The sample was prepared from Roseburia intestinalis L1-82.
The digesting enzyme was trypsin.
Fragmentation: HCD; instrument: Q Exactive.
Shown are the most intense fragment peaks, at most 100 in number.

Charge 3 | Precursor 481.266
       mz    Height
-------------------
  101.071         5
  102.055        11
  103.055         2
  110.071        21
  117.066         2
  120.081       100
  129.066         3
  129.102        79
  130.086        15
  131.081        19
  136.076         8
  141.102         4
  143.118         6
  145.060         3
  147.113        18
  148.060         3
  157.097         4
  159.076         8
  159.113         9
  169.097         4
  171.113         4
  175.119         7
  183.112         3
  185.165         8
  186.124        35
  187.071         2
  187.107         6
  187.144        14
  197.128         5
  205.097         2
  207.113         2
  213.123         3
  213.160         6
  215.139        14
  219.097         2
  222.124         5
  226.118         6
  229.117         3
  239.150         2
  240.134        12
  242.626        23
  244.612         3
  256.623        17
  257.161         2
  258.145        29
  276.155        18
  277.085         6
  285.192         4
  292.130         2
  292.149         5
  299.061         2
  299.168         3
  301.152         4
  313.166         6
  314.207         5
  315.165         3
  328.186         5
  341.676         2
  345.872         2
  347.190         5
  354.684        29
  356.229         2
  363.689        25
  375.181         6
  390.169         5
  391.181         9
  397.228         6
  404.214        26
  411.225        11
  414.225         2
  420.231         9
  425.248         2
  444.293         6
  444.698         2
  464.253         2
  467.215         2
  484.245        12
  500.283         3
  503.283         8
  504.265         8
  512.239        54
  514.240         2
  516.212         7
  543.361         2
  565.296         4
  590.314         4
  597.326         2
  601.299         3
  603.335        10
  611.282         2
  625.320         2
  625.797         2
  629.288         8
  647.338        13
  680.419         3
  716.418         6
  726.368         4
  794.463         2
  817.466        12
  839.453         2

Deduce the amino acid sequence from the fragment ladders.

A neutral mass of 1440.776 Da follows from the precursor at m/z 481.266 with charge 3+.

y-ion series, C-terminus onward, starting at 19.018 (water plus a proton):
y1 147.113: +128.095 = K
y2 276.155: +129.042 = E
y3 391.181: +115.026 = D
y4 504.265: +113.084 = L/I
y5 603.335: +99.070 = V
y6 716.418: +113.083 = L/I
y7 817.466: +101.048 = T
From the final y ion to the whole peptide (MH+): 624.32 = unidentified residues

For the b series, read from the N-terminus and start from a proton (1.007):
b? 375.181: +374.174 = unidentified residues
b? 512.239: +137.058 = H
b? 625.320: +113.081 = L/I
b? 726.368: +101.048 = T
b? 839.453: +113.085 = L/I

Sequence with mass gaps: {374.174}HLTLVLDEK. Each L may be isoleucine.

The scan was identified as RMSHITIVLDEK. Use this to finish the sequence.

RMS accounts for the 374.174 gap (calc. 374.174).
Calculated mass 1440.776 Da; observed 1440.776 Da.

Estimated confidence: firm, 99%
Fragment matches: 102.055 (imm E), 110.071 (imm H), 129.102 (y1-H2O), 130.086 (y1-NH3), 147.113 (y1), 256.623 (b4++), 258.145 (y2-H2O), 276.155 (y2), 313.166 (b5++), 314.207 (internal TIV), 328.186 (internal VLD), 354.684 (b6-H2O++), 363.689 (b6++), 375.181 (b3), 391.181 (y3), 411.225 (b7-H2O++), 420.231 (b7++), 484.245 (a4), 504.265 (y4), 512.239 (b4), 597.326 (a5), 603.335 (y5), 625.320 (b5), 716.418 (y6), 726.368 (b6), 817.466 (y7), 839.453 (b7)
Apparently also in the isolation window: EKM[Oxidation]ELFGSVGKAE [z=3] - 148.060 (y1), 219.097 (y2), 347.190 (y3), 404.214 (y4), 503.283 (y5), 590.314 (y6), 647.338 (y7)